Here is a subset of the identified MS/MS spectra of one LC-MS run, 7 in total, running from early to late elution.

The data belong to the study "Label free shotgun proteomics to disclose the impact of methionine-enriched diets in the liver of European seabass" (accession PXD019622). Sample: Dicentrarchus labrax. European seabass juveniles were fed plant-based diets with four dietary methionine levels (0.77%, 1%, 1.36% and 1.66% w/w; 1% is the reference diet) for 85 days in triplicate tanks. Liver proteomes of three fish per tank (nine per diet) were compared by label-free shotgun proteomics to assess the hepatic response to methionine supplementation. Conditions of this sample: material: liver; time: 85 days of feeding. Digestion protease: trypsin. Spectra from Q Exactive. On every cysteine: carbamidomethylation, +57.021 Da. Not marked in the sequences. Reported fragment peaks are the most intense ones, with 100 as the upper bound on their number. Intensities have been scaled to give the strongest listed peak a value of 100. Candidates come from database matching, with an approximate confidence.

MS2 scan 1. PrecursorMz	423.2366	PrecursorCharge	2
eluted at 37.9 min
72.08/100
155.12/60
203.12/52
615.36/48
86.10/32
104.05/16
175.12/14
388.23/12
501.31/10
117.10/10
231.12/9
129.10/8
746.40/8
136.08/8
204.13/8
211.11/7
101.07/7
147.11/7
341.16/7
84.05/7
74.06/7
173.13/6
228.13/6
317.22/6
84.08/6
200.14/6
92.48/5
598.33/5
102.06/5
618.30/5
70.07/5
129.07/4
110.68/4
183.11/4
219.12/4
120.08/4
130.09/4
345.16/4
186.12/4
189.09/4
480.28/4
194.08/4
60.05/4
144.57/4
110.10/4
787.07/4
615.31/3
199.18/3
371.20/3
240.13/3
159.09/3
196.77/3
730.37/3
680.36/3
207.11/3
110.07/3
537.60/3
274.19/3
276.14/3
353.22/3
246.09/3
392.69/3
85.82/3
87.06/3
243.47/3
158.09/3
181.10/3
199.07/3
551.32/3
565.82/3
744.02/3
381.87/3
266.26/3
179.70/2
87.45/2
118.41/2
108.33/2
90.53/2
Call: VMNINVR (confidence 0.99)
Residues the ladder does not order: none
Interpreted peaks:
- 175.12: y1
- 274.19: y2
- 388.23: y3
- 501.31: y4
- 615.36: y5
- 746.40: y6
- 231.12: b2
- 345.16: b3
- 158.09: y1-NH3
- 371.20: y3-NH3
- 598.33: y5-NH3
- 203.12: a2
- 200.14: int. NI-CO
- 228.13: int. NI
- 246.09: int. MN
- 72.08: immonium V
- 86.10: immonium L/I
- 87.06: immonium N
- 104.05: immonium M

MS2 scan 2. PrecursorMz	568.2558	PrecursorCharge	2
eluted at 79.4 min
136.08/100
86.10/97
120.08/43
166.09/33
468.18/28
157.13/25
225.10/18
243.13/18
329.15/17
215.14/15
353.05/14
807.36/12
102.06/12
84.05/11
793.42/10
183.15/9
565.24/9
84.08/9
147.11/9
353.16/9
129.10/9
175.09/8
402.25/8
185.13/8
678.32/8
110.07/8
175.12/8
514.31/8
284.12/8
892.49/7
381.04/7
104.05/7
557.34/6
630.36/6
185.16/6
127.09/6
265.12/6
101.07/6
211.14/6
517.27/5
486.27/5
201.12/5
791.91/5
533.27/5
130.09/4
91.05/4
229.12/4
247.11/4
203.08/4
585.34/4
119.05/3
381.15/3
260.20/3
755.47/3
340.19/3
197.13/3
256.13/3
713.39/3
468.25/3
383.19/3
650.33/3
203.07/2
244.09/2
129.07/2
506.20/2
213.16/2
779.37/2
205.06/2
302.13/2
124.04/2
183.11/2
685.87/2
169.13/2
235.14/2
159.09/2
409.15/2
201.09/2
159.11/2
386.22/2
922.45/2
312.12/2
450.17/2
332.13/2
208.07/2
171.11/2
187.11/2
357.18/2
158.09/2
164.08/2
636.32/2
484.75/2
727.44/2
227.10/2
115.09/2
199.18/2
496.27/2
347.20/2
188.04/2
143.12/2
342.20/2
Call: SHQDPIEYF (confidence 0.99)
Residues the ladder does not order: S1-H2
Interpreted peaks:
- 166.09: y1
- 329.15: y2
- 225.10: b2
- 353.16: b3
- 468.18: b4
- 565.24: b5
- 678.32: b6
- 807.36: b7
- 450.17: b4-H2O
- 650.33: a6
- 779.37: a7
- 183.15: int. PI-CO
- 211.14: int. PI
- 215.14: int. IE-CO
- 243.13: int. IE
- 244.09: int. QD
- 340.19: int. PIE
- 381.15: int. HQD
- 84.05: immonium E-H2O
- 86.10: immonium L/I
- 101.07: immonium Q
- 102.06: immonium E
- 110.07: immonium H
- 120.08: immonium F
- 136.08: immonium Y

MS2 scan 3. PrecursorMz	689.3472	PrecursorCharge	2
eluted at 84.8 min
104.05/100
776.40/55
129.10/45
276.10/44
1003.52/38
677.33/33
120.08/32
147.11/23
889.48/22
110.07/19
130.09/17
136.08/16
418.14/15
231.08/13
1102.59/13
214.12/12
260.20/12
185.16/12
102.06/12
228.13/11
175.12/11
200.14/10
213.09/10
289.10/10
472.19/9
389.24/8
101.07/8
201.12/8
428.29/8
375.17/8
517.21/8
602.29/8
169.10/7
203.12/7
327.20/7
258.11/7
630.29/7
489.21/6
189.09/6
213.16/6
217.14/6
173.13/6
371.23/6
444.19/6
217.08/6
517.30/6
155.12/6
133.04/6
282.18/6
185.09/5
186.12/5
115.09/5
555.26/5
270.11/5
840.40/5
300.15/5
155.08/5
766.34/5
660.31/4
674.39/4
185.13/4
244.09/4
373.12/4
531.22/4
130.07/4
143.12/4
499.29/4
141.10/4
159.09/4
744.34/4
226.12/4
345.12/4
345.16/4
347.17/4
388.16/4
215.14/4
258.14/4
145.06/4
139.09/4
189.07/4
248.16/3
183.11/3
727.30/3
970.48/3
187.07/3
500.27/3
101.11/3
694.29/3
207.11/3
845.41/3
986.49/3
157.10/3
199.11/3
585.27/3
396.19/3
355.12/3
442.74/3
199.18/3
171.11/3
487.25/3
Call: SGMVNIVCQELK (confidence 0.99)
Residues the ladder does not order: S1-G2
Interpreted peaks:
- 147.11: y1
- 260.20: y2
- 389.24: y3
- 517.30: y4
- 677.33: y5
- 776.40: y6
- 889.48: y7
- 1003.52: y8
- 1102.59: y9
- 145.06: b2
- 276.10: b3
- 375.17: b4
- 489.21: b5
- 602.29: b6
- 129.10: y1-H2O
- 130.09: y1-NH3
- 371.23: y3-H2O
- 499.29: y4-H2O
- 500.27: y4-NH3
- 660.31: y5-NH3
- 986.49: y8-NH3
- 472.19: b5-NH3
- 585.27: b6-NH3
- 347.17: a4
- 185.16: int. IV-CO
- 186.12: int. VN-CO
- 189.07: int. GM
- 200.14: int. NI-CO
- 213.16: int. IV
- 214.12: int. VN
- 228.13: int. NI
- 258.11: int. QE
- 289.10: int. CQ
- 327.20: int. VNI
- 345.16: int. MVN
- 388.16: int. VCQ
- 418.14: int. CQE
- 517.21: int. VCQE
- 531.22: int. CQEL
- 101.07: immonium Q
- 101.11: immonium K
- 102.06: immonium E
- 104.05: immonium M
- 133.04: immonium C(cam)

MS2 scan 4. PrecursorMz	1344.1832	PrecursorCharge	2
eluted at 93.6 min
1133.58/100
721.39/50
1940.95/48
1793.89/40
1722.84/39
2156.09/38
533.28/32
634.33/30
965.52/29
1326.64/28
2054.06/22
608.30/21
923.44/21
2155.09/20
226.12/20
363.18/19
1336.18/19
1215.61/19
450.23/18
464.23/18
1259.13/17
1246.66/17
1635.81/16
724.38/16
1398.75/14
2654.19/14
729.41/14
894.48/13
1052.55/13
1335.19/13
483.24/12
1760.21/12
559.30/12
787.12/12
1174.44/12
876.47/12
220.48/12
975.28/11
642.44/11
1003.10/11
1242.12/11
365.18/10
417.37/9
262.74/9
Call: VAPQHTIFASNTSSLPISDIASSTSR (confidence 0.99)
Residues the ladder does not order: V1-A2, P3-H5, N11-S14, P16-I17, S18-D19, A21-S22, S23-R26
Interpreted peaks:
- 450.23: y4
- 608.30: y6
- 721.39: y7
- 923.44: y9
- 1133.58: y11
- 1246.66: y12
- 1635.81: y16
- 1722.84: y17
- 1793.89: y18
- 1940.95: y19
- 2054.06: y20
- 2155.09: y21
- 1259.13: y24^2+
- 533.28: b5
- 634.33: b6
- 894.48: b8
- 965.52: b9
- 1052.55: b10
- 729.41: b7-H2O
- 876.47: b8-H2O
- 1335.19: prec-H2O^2+
- 226.12: int. PQ
- 363.18: int. PQH
- 464.23: int. PQHT
- 724.38: int. PQHTIF
- 2156.09: y21 iso1

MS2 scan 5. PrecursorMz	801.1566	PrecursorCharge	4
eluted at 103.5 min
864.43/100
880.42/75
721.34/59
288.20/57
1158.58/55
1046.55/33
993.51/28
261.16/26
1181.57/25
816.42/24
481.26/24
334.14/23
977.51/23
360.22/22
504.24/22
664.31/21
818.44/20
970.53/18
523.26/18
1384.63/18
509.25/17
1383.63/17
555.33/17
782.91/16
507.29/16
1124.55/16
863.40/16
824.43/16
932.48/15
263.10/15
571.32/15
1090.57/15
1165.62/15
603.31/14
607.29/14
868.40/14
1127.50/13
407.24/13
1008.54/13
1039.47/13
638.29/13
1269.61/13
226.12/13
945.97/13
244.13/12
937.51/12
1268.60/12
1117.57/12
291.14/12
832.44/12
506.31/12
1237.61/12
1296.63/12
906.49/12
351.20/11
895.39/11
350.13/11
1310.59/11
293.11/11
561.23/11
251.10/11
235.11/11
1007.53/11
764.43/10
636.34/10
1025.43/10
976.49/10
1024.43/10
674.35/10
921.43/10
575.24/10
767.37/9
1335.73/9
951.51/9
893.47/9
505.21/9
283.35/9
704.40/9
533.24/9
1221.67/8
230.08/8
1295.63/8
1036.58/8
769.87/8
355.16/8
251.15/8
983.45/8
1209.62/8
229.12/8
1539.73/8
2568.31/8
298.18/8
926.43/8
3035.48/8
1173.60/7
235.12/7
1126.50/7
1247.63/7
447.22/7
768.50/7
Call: KVFTLDNLDYEAEVGVIHPGGTTAAVGGADGK (confidence 0.90)
Residues the ladder does not order: K1-D6, L8-D9, A12-E13, G15-I17, P19-A24, G28-K32
Interpreted peaks:
- 447.22: y5
- 504.24: y6
- 603.31: y7
- 674.35: y8
- 1158.58: y14
- 1295.63: y15
- 782.91: y18^2+
- 832.44: y19^2+
- 932.48: y21^2+
- 704.40: b6
- 818.44: b7
- 1046.55: b9
- 1209.62: b10
- 769.87: b13^2+
- 1296.63: y15 iso1
Looks chimeric with: AFDSGM[Oxidation]LPMEFVNK (2+), giving y2 261.16, b3 334.14, y3 360.22, y4 507.29, y5 636.34, y6 767.37, y7 864.43, y8 977.51, y9 1124.55, y10 1181.57, y11 1268.60, y12 1383.63

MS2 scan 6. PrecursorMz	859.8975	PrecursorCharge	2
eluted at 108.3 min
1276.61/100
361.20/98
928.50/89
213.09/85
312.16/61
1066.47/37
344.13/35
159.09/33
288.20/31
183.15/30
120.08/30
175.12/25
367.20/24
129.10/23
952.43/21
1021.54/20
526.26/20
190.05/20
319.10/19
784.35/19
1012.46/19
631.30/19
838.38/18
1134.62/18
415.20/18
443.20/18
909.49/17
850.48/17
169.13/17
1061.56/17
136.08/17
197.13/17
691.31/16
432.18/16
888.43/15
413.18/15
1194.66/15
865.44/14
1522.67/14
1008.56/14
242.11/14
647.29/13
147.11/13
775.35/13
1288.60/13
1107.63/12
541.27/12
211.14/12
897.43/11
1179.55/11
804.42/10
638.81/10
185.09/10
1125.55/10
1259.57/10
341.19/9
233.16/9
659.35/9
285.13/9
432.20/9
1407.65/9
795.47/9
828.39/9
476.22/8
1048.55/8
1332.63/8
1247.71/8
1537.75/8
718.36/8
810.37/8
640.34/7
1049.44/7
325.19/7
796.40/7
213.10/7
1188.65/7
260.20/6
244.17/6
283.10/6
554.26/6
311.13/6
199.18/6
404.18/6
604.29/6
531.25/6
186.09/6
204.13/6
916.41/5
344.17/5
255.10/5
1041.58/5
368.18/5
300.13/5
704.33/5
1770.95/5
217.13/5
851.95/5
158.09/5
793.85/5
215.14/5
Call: VPDMPINNFSQDWR (confidence 0.99)
Residues the ladder does not order: none
Interpreted peaks:
- 175.12: y1
- 361.20: y2
- 476.22: y3
- 604.29: y4
- 691.31: y5
- 838.38: y6
- 952.43: y7
- 1066.47: y8
- 1179.55: y9
- 1276.61: y10
- 638.81: y10^2+
- 1407.65: y11
- 704.33: y11^2+
- 1522.67: y12
- 810.37: y13^2+
- 197.13: b2
- 312.16: b3
- 443.20: b4
- 158.09: y1-NH3
- 344.17: y2-NH3
- 1049.44: y8-NH3
- 1259.57: y10-NH3
- 169.13: a2
- 415.20: a4
- 325.19: int. PIN
- 344.13: int. PDM
- 554.26: int. PDMPI
- 120.08: immonium F
- 159.09: immonium W
Looks chimeric with: HFATFGNLSTNAAILGNPLVAEHGK (3+), giving y1 147.11, y2 204.13, b2 285.13, y3 341.19, y5 541.27, y6 640.34, b7 775.35, y8 850.48, b8 888.43, y10 1021.54, y11 1134.62, y12 1247.71, b13 1332.63

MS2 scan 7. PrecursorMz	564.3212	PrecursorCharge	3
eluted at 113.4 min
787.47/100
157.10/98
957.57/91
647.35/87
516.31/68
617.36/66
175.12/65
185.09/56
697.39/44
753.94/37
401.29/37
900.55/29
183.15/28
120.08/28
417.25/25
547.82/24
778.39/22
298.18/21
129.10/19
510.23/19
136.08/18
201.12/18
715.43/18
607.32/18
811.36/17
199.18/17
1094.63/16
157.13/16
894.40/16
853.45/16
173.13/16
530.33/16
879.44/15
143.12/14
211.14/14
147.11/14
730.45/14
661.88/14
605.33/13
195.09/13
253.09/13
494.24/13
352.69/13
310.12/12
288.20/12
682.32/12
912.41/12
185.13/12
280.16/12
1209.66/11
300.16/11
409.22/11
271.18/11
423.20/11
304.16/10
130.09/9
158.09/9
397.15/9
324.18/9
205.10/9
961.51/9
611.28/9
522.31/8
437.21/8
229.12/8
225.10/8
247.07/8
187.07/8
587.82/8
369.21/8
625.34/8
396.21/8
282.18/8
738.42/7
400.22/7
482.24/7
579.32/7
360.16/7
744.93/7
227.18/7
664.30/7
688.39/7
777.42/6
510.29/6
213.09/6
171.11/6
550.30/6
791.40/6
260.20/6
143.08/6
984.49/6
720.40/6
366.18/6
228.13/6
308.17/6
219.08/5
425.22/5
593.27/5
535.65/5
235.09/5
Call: SPLALDHGLGLSLLER (confidence 0.99)
Residues the ladder does not order: S1-P2
Interpreted peaks:
- 175.12: y1
- 304.16: y2
- 417.25: y3
- 530.33: y4
- 617.36: y5
- 730.45: y6
- 787.47: y7
- 900.55: y8
- 957.57: y9
- 1094.63: y10
- 547.82: y10^2+
- 1209.66: y11
- 605.33: y11^2+
- 661.88: y12^2+
- 697.39: y13^2+
- 753.94: y14^2+
- 185.09: b2
- 298.18: b3
- 369.21: b4
- 791.40: b8
- 396.21: b8^2+
- 961.51: b10
- 158.09: y1-NH3
- 400.22: y3-NH3
- 688.39: y13-H2O^2+
- 744.93: y14-H2O^2+
- 280.16: b3-H2O
- 157.10: a2
- 143.12: int. GL-CO
- 157.13: int. LA-CO
- 171.11: int. GL
- 173.13: int. LS-CO
- 183.15: int. PL-CO
- 185.13: int. LA
- 195.09: int. HG
- 199.18: int. LL-CO
- 201.12: int. LS
- 211.14: int. PL
- 225.10: int. DH-CO
- 227.18: int. LL
- 228.13: int. GLG
- 229.12: int. LD
- 253.09: int. DH
- 282.18: int. PLA
- 300.16: int. ALD
- 308.17: int. HGL
- 310.12: int. DHG
- 366.18: int. LDH
- 423.20: int. LDHG
- 437.21: int. ALDH
- 510.29: int. PLALD
- 647.35: int. PLALDH